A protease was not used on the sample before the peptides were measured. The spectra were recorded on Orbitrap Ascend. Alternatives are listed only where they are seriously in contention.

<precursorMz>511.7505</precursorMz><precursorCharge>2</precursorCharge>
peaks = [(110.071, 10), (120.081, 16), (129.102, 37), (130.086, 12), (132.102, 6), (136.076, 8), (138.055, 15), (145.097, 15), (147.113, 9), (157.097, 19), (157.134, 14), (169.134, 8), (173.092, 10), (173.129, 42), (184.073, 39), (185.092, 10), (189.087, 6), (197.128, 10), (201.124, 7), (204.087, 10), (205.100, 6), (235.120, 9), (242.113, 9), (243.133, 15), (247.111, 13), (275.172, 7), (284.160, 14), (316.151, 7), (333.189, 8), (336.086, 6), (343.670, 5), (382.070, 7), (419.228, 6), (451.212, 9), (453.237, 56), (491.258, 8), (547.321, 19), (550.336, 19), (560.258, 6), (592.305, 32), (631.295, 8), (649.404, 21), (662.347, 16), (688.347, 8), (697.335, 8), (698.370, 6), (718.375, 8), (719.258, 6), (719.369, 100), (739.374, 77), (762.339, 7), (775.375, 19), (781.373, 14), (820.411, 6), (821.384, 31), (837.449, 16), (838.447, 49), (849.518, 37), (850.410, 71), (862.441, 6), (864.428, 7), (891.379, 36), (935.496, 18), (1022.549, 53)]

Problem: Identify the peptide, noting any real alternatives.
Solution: ATMGDTLASR, 0.99

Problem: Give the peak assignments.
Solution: 145.097 a2, 173.092 b2, 333.189 y3, 547.321 y5, 662.347 y6, 719.369 y7, 850.410 y8